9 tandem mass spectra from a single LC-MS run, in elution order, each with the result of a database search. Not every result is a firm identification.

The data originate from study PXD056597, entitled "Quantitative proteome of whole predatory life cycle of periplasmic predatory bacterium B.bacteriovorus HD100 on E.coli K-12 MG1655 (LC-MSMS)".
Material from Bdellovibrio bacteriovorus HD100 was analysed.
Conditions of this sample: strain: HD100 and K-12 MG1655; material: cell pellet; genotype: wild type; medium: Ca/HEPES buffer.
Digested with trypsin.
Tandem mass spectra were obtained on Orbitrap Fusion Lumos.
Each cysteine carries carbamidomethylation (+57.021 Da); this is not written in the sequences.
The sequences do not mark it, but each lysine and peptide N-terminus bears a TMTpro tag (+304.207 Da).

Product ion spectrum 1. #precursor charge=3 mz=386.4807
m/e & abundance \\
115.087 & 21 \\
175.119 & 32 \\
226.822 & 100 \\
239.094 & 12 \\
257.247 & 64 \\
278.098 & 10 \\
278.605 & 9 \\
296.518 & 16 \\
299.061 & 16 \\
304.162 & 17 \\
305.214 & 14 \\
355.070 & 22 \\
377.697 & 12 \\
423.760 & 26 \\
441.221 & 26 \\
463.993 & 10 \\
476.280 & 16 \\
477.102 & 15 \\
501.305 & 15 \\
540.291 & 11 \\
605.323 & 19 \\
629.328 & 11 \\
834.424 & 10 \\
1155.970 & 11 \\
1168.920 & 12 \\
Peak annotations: none made
Match: none found

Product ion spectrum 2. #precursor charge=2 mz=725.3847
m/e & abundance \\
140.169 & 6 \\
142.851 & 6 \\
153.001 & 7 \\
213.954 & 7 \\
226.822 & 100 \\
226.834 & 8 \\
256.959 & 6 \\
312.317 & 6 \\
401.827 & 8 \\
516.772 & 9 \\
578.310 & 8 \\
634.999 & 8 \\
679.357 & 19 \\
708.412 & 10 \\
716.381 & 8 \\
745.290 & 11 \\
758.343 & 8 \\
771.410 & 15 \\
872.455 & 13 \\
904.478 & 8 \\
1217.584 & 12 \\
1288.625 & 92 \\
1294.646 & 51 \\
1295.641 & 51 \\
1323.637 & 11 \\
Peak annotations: y7+ = 771.410, y8+ +T = 872.455, b3+ +SGE = 578.310, b4+ +T = 679.357, parent-H2O++ = 716.381
Match: SGETPQQAATR, very likely

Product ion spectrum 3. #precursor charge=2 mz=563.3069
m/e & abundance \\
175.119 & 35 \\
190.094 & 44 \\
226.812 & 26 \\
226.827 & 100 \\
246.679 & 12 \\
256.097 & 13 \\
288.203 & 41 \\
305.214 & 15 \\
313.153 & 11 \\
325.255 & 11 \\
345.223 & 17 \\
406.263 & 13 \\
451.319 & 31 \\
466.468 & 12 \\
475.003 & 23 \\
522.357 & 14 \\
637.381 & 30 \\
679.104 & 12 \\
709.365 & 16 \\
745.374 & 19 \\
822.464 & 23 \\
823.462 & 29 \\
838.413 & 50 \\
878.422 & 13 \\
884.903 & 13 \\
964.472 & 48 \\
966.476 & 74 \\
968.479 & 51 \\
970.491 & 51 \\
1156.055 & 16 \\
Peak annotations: none made
Match: not identified

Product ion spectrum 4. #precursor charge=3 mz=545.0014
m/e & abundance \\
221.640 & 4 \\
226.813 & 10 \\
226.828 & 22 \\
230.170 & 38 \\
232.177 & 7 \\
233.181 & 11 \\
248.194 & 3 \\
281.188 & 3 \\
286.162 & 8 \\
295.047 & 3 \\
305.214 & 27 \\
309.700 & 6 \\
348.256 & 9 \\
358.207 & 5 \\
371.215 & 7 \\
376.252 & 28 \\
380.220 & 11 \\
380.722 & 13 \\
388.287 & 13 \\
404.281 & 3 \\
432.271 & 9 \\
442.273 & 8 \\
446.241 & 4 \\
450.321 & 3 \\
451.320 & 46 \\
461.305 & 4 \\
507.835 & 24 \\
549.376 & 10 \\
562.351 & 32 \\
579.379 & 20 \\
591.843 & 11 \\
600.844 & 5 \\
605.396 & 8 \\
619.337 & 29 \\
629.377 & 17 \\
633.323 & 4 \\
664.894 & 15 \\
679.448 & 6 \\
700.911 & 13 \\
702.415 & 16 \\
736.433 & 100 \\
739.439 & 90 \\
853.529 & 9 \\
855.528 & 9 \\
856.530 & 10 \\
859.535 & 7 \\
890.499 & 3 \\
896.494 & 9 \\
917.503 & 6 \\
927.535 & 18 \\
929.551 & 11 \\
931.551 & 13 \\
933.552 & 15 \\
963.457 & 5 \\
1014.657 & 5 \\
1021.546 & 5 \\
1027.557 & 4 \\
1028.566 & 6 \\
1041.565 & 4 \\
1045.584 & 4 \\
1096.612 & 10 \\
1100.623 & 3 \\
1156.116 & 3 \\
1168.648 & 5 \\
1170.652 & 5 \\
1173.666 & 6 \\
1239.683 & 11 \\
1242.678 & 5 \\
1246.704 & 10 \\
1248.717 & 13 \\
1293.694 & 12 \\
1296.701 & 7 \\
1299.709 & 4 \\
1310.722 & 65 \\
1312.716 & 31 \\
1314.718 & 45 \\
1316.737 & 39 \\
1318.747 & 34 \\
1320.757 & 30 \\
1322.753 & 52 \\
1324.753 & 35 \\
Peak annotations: none made
Match: no peptide assigned

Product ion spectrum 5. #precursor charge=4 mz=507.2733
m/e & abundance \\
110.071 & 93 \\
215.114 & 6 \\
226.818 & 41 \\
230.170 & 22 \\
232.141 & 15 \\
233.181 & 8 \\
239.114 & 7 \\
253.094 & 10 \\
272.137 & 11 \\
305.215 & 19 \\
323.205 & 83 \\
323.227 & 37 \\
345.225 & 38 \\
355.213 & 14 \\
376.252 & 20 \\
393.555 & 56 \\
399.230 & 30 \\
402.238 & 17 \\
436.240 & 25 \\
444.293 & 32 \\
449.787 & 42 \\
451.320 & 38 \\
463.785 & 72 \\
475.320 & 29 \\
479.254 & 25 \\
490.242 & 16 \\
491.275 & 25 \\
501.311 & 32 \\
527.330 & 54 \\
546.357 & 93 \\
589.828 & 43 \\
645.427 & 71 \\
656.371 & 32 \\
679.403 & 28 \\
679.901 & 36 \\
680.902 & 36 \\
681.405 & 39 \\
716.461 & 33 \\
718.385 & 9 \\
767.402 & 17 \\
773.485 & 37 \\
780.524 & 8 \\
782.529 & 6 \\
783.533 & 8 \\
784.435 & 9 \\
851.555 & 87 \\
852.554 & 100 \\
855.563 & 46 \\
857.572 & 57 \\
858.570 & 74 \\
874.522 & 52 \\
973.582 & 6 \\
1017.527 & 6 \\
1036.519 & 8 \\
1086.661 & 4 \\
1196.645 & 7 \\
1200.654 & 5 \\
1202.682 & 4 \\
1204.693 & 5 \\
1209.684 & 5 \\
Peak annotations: none made
Match: unknown
Part of the spectrum fits: GIAVAGTHGK (3+, m/z 506.98): y1+ = 451.320, b2+ = 475.320, b3+ = 546.357, b4+ = 645.427, b5+ = 716.461, b6+ = 773.485, y7+ = 973.582

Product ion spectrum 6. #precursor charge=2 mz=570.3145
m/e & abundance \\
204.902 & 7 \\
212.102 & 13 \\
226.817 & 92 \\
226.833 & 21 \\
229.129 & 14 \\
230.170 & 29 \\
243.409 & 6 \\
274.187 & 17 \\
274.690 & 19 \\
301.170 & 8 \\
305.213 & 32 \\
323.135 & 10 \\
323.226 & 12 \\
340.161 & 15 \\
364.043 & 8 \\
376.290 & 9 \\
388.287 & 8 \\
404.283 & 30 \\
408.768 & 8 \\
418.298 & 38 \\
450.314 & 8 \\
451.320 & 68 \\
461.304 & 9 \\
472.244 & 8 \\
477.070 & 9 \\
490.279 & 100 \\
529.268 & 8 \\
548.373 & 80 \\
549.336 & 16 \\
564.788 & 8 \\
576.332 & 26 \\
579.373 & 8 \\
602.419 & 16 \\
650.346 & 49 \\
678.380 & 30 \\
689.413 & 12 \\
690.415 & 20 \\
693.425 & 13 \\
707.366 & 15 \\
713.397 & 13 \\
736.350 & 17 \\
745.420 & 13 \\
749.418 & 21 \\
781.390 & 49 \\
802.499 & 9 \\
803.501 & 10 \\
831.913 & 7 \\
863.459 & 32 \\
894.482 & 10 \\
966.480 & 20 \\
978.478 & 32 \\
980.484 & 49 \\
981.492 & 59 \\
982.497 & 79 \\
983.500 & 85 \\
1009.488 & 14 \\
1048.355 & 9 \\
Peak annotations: y4+ = 490.279, y6+ +MD = 736.350, b1+ +V = 404.283, b3+ +MD = 650.346, b4+ +M = 781.390, b5+ +I = 894.482, y2-NH3+ = 229.129, a1+ = 376.290, whole tag = 305.213
Match: VMDMIAR, toss-up

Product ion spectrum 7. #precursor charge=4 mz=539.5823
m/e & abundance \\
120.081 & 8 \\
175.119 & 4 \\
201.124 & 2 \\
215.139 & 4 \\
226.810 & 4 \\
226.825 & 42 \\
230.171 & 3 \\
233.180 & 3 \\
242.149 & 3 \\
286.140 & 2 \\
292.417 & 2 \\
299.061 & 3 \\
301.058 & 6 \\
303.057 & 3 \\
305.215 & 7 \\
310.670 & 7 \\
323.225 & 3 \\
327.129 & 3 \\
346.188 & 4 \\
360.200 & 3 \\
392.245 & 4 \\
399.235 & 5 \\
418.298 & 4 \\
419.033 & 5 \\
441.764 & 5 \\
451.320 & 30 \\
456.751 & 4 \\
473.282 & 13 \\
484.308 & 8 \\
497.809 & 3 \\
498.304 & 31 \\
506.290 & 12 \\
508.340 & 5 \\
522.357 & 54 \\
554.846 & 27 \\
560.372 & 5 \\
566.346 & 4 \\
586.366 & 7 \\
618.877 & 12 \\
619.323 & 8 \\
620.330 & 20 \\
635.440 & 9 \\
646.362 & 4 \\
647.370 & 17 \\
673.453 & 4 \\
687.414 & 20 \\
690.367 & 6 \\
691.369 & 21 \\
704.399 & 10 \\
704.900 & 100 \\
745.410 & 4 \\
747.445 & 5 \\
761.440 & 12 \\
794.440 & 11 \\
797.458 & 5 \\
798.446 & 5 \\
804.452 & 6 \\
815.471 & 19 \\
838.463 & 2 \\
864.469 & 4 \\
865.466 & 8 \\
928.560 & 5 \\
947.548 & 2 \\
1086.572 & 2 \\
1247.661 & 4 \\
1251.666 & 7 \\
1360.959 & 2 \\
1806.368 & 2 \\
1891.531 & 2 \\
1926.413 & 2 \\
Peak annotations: none made
Match: no confident match
Part of the spectrum fits: SNNALQTIINAR (3+, m/z 540.31): y1+ = 175.119, y3+ = 360.200, y4+ = 473.282, b2+ = 506.290, y5+ = 586.366, b3+ = 620.330, y6+ = 687.414, b4+ = 691.369, b5+ = 804.452, y7+ = 815.471, y8+ = 928.560

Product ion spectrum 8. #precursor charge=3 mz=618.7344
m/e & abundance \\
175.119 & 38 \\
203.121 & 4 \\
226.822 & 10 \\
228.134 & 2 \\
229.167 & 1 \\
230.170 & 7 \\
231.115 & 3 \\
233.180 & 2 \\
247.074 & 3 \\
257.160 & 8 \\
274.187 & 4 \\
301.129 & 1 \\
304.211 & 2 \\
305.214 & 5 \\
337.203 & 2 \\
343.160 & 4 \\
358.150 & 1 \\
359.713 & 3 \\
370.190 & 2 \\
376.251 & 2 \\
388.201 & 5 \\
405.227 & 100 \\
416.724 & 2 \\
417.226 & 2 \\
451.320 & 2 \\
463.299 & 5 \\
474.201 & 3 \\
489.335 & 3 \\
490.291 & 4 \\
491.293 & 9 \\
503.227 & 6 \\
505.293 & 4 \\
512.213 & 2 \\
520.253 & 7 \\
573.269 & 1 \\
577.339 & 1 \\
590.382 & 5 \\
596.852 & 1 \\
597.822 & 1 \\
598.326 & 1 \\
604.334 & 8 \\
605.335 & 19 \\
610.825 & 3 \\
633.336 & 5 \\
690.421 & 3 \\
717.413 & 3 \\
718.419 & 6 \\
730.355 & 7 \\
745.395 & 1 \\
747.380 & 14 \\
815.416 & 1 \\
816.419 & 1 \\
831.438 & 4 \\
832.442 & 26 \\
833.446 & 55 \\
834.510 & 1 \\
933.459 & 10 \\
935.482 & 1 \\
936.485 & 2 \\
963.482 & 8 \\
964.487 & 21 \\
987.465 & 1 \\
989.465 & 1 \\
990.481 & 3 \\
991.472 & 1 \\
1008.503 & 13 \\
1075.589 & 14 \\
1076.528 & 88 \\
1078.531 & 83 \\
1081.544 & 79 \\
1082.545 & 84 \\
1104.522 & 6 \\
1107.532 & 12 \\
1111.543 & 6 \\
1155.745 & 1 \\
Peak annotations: none made
Match: unidentified
Part of the spectrum fits: WNIDMVR (2+, m/z 619.34): y1+ = 175.119, y2+ = 274.187, y3+ = 405.227, y4+ = 520.253, b2+ = 605.335, y5+ = 633.336, b3+ = 718.419, y6+ = 747.380, b4+ = 833.446, b5+ = 964.487

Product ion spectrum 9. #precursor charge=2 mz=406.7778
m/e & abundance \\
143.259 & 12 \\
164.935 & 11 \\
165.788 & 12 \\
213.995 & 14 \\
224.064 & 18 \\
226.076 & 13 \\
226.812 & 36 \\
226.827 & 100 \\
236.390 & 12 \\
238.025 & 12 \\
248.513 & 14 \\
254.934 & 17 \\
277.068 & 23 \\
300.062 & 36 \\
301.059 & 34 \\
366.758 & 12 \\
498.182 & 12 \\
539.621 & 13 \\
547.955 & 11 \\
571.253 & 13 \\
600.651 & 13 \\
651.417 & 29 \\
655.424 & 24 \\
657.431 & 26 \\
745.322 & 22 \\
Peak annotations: none made
Match: no confident match